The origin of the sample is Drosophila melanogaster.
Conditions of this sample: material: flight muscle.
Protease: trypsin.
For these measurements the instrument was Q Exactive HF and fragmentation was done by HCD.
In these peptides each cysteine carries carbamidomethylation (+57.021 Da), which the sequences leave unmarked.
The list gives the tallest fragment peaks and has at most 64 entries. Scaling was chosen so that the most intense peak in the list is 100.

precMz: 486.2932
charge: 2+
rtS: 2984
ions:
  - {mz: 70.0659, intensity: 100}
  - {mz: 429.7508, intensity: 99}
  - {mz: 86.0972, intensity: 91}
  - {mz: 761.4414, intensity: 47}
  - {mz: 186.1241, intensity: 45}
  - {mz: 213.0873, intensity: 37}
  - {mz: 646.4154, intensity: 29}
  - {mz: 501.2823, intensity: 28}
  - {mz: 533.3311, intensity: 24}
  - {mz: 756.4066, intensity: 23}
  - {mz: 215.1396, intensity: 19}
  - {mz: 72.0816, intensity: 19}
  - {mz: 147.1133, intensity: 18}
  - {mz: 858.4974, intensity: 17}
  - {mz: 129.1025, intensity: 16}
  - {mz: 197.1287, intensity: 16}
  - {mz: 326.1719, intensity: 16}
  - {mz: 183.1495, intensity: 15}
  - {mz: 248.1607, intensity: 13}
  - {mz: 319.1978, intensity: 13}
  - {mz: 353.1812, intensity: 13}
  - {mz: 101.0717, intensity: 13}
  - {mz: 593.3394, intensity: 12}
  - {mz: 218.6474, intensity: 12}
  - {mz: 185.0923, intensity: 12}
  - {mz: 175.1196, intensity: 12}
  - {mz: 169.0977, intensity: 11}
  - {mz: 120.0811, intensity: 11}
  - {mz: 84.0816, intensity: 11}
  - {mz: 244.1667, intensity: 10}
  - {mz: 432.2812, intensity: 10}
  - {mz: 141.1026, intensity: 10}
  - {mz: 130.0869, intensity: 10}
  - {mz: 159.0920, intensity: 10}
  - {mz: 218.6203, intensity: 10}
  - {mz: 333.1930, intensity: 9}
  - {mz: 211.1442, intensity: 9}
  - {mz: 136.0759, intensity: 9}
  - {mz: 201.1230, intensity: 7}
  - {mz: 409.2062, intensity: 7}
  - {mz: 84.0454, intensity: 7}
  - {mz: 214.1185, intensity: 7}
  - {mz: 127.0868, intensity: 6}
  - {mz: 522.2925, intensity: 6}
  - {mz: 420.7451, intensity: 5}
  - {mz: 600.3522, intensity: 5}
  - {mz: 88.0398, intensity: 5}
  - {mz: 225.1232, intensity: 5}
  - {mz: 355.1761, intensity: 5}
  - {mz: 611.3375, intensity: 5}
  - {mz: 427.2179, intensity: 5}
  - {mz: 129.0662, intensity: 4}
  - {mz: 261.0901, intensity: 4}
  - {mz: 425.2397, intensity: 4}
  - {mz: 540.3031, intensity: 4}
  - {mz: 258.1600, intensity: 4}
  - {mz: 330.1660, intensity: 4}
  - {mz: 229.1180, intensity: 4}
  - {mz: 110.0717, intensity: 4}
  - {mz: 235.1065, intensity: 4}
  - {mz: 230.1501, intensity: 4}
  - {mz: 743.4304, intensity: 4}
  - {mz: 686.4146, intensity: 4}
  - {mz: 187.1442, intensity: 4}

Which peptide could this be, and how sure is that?
LPDITLATK
Estimated confidence: 0.99
Alternatives: none in contention

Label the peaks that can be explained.
- 147.11: y1
- 248.16: y2
- 319.20: y3
- 432.28: y4
- 533.33: y5
- 646.42: y6
- 761.44: y7
- 858.50: y8
- 429.75: y8^2
- 211.14: b2
- 326.17: b3
- 540.30: b5
- 129.10: y1-18
- 130.09: y1-17
- 230.15: y2-18
- 258.16: y5-18^2
- 743.43: y7-18
- 420.75: y8-18^2
- 522.29: b5-18
- 183.15: a2
- 185.09: int PD-28
- 187.14: int IT-28
- 197.13: int IT-18
- 201.12: int DI-28
- 213.09: int PD
- 215.14: int IT
- 229.12: int DI
- 330.17: int DIT
- 427.22: int PDIT
- 611.34: int PDITLA
- 70.07: Imm-P
- 84.08: Imm-K-17
- 86.10: Imm-L/I
- 88.04: Imm-D

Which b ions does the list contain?
b2, b3 and b5.

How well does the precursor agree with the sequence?
The deviation from the calculated m/z of 486.2922 is +2.0 ppm.

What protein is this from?
Titin (sls, Q9I7U4), residues 17192 to 17200.